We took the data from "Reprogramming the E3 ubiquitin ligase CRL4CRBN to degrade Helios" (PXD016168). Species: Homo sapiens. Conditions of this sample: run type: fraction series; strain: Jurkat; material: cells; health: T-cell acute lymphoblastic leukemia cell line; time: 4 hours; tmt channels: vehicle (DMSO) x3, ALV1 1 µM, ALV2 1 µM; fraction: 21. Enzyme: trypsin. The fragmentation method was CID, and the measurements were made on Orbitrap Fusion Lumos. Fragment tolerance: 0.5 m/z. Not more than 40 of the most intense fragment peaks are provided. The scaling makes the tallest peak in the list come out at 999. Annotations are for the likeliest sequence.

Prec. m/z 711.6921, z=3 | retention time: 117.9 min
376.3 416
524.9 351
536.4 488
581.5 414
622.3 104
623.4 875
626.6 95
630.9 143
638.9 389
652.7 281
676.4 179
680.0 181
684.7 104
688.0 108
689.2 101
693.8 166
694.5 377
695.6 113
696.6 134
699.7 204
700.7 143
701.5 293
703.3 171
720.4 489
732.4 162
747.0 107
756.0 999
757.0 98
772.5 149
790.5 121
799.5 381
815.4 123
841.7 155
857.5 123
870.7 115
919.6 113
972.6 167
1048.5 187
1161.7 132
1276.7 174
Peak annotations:
  756.0 b12++
  623.4 y3+
  720.4 b11++
  536.4 y2+
  376.3 y1+
  581.5 b9++
  638.9 b10++
  799.5 b13++
  694.5 y4+
  524.9 b8++
  701.5 b5+
  1048.5 b8+
  676.4 y4-H2O+
  1276.7 b10+
  972.6 y6+
  772.5 b6+
  1161.7 b9+
  857.5 y5+
  790.5 b13-H2O++
  870.7 b14-H2O++
  919.6 b7+
  695.6 y4+ isotope
  747.0 b12-H2O++
Candidates, best first:
* (+229.16)-ATEGIAM(+15.99)EIDYASC(+57.02)K(+229.16): near certain, 99%
Formula: C85[13C]8H151N19[15N]2O31S2 | Calculated monoisotopic mass: 2132.0535 Da | Intensity explained: 74% | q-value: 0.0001 | Species: Homo sapiens | Precursor neutral mass: 2132.054 Da